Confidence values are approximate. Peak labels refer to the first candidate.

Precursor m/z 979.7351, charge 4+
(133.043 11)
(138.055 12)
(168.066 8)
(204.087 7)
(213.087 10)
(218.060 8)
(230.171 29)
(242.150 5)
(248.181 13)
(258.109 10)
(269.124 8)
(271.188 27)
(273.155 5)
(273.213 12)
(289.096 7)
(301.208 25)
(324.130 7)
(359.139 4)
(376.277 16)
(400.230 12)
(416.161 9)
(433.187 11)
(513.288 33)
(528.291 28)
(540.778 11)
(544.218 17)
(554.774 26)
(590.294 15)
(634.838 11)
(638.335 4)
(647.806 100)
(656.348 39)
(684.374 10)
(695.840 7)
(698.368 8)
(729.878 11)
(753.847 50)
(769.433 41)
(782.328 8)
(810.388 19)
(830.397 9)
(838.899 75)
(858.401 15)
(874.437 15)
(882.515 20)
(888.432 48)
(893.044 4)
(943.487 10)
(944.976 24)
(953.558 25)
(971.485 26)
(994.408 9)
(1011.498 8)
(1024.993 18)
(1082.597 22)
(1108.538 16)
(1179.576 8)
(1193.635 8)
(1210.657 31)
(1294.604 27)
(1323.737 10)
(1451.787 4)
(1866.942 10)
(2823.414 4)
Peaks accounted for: b1 = 301.208; b3 = 513.288; b6 = 698.368; b7 = 858.401; b8 = 971.485; b9 = 1108.538; b9^2 = 554.774; b10 = 1179.576; b10^2 = 590.294; b11 = 1294.604; b11^2 = 647.806; b13^2 = 753.847; b14^2 = 810.388; b15^2 = 838.899; b16^2 = 888.432; b17^2 = 944.976; b18^2 = 1024.993; y10-H2O = 1193.635; a1 = 273.213; a8 = 943.487; int. PD = 213.087; int. GC(+57.02) = 218.060; int. QL = 242.150; int. QE = 258.109; int. C(+57.02)Q = 289.096; int. HAD = 324.130; int. C(+57.02)PT = 359.139; int. C(+57.02)PTG = 416.161; int. PTGC(+57.02)Q = 544.218; immonium C(cam) = 133.043; tag ion = 230.171
Putative peptide: (+229.16)-APDAGGC(+57.02)LHADPDLGVLC(+57.02)PTGC(+57.02)QLQEALLQQERP
How sure: 90%
Modifications: a TMT 6/10/11-plex tag on the N-terminus, carbamidomethylation on C7, carbamidomethylation on C18 and carbamidomethylation on C22
Precursor mass error: +5.0 ppm
Explained intensity: 60%
Bonds covered: 14 of 33
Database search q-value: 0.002
Protein: Fibrinogen beta chain (FGB, P02675)
Location: 89-122
Precursor neutral mass: 3914.911 Da
Order taken from the database: P2-D3, A4-G6, P12-D13, P19-P34

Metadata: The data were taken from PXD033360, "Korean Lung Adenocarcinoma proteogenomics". Source species: Homo sapiens. Sample conditions: material: lung tissue; clinical group: never-smoker lung adenocarcinoma without EGFR or ALK alteration; extract: tryptic peptides, high-pH reversed-phase fraction, global proteome; fraction: 6. The digest was prepared with trypsin. Spectra were acquired by HCD fragmentation; the instrument was Q Exactive.